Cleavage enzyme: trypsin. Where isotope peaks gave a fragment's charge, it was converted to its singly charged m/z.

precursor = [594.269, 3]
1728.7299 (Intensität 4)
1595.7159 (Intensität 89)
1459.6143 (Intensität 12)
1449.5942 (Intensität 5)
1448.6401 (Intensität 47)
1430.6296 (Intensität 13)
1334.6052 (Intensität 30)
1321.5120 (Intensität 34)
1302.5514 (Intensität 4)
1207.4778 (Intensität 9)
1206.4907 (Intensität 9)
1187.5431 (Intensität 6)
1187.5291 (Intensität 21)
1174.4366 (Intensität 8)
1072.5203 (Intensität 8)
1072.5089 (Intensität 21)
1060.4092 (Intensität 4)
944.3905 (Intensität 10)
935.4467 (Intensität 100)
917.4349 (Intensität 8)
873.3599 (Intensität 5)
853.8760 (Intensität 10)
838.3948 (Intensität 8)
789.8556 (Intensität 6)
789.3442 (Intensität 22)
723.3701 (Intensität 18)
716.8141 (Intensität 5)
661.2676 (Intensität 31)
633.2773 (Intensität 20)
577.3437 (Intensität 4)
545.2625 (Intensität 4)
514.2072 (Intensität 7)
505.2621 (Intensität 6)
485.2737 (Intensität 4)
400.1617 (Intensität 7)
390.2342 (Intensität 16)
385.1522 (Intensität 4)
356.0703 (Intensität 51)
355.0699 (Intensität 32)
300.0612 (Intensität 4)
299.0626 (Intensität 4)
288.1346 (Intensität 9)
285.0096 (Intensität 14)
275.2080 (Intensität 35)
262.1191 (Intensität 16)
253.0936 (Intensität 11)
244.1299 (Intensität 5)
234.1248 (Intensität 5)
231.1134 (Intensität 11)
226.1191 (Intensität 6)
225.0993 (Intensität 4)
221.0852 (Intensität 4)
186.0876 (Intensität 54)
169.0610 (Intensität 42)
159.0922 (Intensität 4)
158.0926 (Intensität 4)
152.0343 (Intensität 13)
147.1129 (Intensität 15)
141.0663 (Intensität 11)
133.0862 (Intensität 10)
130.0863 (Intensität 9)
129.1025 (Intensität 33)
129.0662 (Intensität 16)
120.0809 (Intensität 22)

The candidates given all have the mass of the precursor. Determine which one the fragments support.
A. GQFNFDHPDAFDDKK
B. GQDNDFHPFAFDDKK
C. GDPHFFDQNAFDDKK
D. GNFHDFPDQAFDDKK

A, peptide GQFNFDHPDAFDDKK.

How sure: confident, 99%
Identified fragments: 120.0809: imm F, 129.1025: y1-H2O+, 130.0863: y1-NH3+, 147.1129: y1+, 158.0926: a2+, 169.0610: b2-NH3+, 186.0876: b2+, 225.0993: internal DH-CO, 234.1248: internal FN-CO, 244.1299: y4-H2O++, 253.0936: internal DH, 262.1191: internal FN, 275.2080: y2+, 390.2342: y3+, 400.1617: internal FDH, 505.2621: y4+, 514.2072: internal NFDH, 723.3701: y6+, 838.3948: y7+, 853.8760: y14-NH3++, 917.4349: y8-H2O+, 935.4467: y8+, 1072.5089: y9+, 1187.5291: y10+, 1334.6052: y11+, 1430.6296: y12-H2O+, 1448.6401: y12+, 1595.7159: y13+